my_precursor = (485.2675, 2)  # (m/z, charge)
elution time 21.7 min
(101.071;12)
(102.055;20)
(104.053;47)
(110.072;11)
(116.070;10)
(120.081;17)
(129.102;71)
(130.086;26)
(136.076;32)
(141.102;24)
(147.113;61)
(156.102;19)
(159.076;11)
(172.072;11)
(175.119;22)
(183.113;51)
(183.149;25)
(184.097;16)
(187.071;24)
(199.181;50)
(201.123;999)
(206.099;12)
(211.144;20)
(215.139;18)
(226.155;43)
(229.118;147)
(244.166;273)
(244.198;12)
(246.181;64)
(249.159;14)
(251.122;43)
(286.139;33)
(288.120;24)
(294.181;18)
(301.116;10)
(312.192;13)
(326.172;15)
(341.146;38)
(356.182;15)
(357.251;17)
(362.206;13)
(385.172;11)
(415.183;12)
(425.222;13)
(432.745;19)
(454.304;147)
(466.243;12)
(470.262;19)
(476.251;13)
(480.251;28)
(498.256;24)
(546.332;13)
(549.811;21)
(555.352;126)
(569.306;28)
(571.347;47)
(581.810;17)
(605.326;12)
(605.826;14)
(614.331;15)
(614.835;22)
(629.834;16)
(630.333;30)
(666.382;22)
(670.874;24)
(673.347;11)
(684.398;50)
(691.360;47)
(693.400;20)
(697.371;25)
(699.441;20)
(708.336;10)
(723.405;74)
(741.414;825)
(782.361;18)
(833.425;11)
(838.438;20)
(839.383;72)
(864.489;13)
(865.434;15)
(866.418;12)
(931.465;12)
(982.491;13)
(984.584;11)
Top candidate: DLGETPLPK
Chance of being right: 0.99
Modified residues: none; Molecular formula: C43H72N10O15; Bond coverage: 7 of 8; From protein: S-adenosylmethionine:tRNA ribosyltransferase-isomerase (queA, F0RDQ5); Protein positions: 150-158; Stretches of unproven order: D1-L2
Matched peaks:
- Imm-E, 102.055
- y1-H2O, 129.102
- y1-NH3, 130.086
- y1, 147.113
- int. GE-CO, 159.076
- int. PL-CO, 183.149
- int. GE, 187.071
- a2, 201.123
- int. PL, 211.144
- y2-H2O, 226.155
- b2, 229.118
- y2, 244.166
- b3, 286.139
- int. GET, 288.120
- int. TPL-H2O, 294.181
- int. TPL, 312.192
- y3, 357.251
- y7-H2O²⁺, 362.206
- int. GETP, 385.172
- b4, 415.183
- y4, 454.304
- y5, 555.352
- y6-H2O, 666.382
- y6, 684.398
- y7-H2O, 723.405
- y7, 741.414

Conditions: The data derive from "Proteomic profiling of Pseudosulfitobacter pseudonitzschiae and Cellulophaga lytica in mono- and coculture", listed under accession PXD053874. Species in the dataset: Cellulophaga lytica and Pseudosulfitobacter pseudonitzschiae. Conditions of this sample: material: cells from agar colonies; medium: RMAR agar (1.2% agar). Digestion enzyme: trypsin. Spectra were recorded on Orbitrap Exploris 480 using HCD fragmentation.